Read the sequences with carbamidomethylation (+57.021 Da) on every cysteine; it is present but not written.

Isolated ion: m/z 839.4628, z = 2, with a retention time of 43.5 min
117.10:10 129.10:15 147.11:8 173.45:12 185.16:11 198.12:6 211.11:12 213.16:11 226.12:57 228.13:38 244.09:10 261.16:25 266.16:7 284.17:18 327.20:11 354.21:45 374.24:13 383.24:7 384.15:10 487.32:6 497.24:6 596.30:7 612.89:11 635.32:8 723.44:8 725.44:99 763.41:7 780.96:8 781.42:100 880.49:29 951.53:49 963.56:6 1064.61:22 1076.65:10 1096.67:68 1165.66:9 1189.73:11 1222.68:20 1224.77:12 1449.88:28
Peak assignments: y1-H2O at 129.10, y1 at 147.11, a2 at 185.16, b2 at 213.16, y2-H2O at 266.16, y2 at 284.17, b3 at 327.20, y3 at 383.24, b6-H2O at 596.30, int. PSDVVH at 635.32, y7-H2O at 763.41, y7 at 781.42, y8 at 880.49, y9 at 951.53, y10 at 1064.61, y11 at 1165.66, y12 at 1222.68
Proposed sequence: VLNEGTIAVPSDVVHK, 99%
Mods: none
Calculated monoisotopic mass: 1676.9097 Da
Share of listed intensity explained: 40%
Cleavages seen: 11 of 15
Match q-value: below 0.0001
Source protein: Flagellar M-ring protein (fliF, A0AA86AL96)
Position in protein: 81-96
Observed mass: 1676.911 Da
Stretches of unproven order: V1-L2, P10-V13
Likely co-fragmented peptide: VQPQKPINATLLINK [z=2] - b2 at 228.13, y2 at 261.16, y3 at 374.24, y4 at 487.32, y10 at 1096.67, y11 at 1224.77, y13 at 1449.88

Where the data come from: Species listed for the study: Sulfurospirillum multivorans and Sulfurospirillum cavolei NBRC 109482. Experimental condition: material: cells; extract: crude extract, short SDS gel cleanup. Peptides were produced with trypsin as the protease. Fragment spectra were generated by HCD and measured on Orbitrap Fusion.